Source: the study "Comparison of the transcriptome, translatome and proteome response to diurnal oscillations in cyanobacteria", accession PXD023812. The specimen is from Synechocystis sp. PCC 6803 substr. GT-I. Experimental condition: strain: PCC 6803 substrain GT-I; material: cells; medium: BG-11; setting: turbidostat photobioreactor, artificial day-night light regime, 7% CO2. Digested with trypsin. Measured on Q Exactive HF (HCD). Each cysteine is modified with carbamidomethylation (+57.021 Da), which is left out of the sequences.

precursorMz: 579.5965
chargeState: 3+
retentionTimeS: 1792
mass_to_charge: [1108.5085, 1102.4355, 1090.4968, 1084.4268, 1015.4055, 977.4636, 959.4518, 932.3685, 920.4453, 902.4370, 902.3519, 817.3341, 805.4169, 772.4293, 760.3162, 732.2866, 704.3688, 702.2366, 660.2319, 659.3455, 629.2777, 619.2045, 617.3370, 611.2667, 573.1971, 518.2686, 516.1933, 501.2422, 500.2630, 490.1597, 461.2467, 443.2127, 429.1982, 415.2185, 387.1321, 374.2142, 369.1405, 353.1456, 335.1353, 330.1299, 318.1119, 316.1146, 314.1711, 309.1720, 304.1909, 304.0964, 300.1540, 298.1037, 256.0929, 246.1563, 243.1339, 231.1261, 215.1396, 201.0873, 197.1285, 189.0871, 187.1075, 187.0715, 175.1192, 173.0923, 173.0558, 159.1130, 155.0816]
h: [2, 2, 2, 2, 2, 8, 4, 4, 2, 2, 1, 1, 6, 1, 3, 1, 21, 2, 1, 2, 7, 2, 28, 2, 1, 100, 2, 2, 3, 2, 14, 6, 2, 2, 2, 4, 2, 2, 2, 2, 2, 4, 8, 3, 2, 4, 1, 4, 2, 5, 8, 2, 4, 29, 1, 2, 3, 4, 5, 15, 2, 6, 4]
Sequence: AEIEGEMGDTSVGSQAR (99%)
Chemical formula: C68H113N21O30S | Theoretical neutral mass: 1735.7683 Da | Error: -0.4 ppm | Bond coverage: 14 of 16 | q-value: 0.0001 | Protein: Protein RecA (recA, P74737) | Organism: Synechocystis sp. | Observed mass: 1735.768 Da
Fragment assignments: 159.11 [internal SV-CO] | 173.06 [internal GD] | 173.09 [a2] | 175.12 [y1] | 187.07 [internal EG] | 187.11 [internal SV] | 189.09 [internal TS] | 201.09 [b2] | 215.14 [internal EI-CO] | 231.13 [y4 2+] | 243.13 [internal EI] | 246.16 [y2] | 298.10 [internal EGE-H2O] | 300.15 [internal IEG] | 304.10 [internal MGD] | 309.17 [y6 2+] | 314.17 [b3] | 316.11 [internal EGE] | 318.11 [internal GEM] | 374.21 [y3] | 415.22 [a4] | 429.20 [internal EIEG] | 443.21 [b4] | 461.25 [y4] | 500.26 [y5-H2O] | 501.24 [y5-NH3] | 518.27 [y5] | 611.27 [b6-H2O] | 617.34 [y6] | 629.28 [b6] | 704.37 [y7] | 760.32 [b7] | 805.42 [y8] | 817.33 [b8] | 902.44 [y9-H2O] | 920.45 [y9] | 932.37 [b9] | 959.45 [y10-H2O] | 977.46 [y10] | 1015.41 [b10-H2O] | 1090.50 [y11-H2O] | 1102.44 [b11-H2O] | 1108.51 [y11]